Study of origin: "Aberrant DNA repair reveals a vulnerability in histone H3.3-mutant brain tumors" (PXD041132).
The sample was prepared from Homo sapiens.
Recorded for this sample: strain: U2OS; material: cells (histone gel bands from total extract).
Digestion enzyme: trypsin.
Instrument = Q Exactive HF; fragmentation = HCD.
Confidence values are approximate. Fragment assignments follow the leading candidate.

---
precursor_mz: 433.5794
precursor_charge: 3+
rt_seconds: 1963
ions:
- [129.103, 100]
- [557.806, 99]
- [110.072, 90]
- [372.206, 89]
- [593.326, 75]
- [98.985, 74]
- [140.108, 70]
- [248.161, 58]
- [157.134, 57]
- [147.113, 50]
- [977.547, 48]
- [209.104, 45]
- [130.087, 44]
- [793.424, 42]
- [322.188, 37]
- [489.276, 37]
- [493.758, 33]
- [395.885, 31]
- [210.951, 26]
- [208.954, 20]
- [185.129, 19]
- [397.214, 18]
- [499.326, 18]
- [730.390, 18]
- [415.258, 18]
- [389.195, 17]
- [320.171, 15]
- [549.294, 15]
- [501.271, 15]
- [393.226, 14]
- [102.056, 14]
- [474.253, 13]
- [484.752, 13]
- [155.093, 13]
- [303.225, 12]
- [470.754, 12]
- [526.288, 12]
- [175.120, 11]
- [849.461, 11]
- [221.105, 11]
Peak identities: 102.06 (E immonium); 110.07 (H immonium); 129.10 (y1-H2O); 130.09 (y1-NH3); 147.11 (y1); 157.13 (a2); 185.13 (b2); 209.10 (internal AH); 248.16 (y2); 320.17 (internal YR); 322.19 (b3); 372.21 (y8(3+)); 393.23 (internal AHK[Propionyl]); 395.89 (y9(3+)); 397.21 (y6(2+)); 474.25 (y4); 489.28 (y7(2+)); 526.29 (b8(2+)); 549.29 (y8-NH3(2+)); 557.81 (y8(2+)); 593.33 (y9(2+)); 793.42 (y6); 977.55 (y7)
Proposed peptides:
1) LAHK[Propionyl]YRPETK (fairly confident, 90%)
PTMs: propionylation on K4
Error: +1.6 ppm
Bonds covered: 7 of 9
Source protein: Large ribosomal subunit protein eL8 (RPL7A, P62424)